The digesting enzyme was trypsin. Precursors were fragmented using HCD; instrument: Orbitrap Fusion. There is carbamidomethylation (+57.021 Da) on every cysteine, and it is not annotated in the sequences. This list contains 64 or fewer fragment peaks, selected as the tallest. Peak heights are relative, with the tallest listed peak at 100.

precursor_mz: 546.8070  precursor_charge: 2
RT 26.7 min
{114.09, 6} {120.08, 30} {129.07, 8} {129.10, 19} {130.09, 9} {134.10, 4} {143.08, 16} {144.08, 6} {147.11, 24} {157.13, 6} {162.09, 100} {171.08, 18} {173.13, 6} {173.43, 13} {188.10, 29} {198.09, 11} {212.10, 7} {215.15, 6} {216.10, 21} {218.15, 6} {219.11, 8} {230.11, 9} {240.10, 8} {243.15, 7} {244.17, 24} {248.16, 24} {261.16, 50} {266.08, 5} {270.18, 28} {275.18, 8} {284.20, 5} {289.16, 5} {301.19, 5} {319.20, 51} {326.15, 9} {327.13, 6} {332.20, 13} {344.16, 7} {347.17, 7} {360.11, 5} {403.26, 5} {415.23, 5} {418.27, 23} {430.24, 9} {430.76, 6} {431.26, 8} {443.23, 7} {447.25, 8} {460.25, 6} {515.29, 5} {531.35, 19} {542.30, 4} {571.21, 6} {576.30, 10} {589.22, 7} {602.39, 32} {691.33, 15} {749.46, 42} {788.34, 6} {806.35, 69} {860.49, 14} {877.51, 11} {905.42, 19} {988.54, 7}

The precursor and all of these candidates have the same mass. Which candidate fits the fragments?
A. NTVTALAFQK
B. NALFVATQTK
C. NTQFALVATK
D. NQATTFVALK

NTQFALVATK, choice C. How many b and y ions does each candidate match? 4 for A, 2 for B, 10 for C and 1 for D.

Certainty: 99%
Labelled peaks: 120.08 F immonium | 129.10 y1-H2O | 130.09 y1-NH3 | 147.11 y1 | 188.10 a2 | 198.09 b2-H2O | 216.10 b2 | 248.16 y2 | 284.20 int. ALV | 301.19 y3-H2O | 319.20 y3 | 326.15 b3-H2O | 332.20 int. FAL | 344.16 b3 | 347.17 int. QFA | 418.27 y4 | 431.26 int. FALV | 460.25 int. QFAL | 531.35 y5 | 602.39 y6 | 749.46 y7 | 860.49 y8-NH3 | 877.51 y8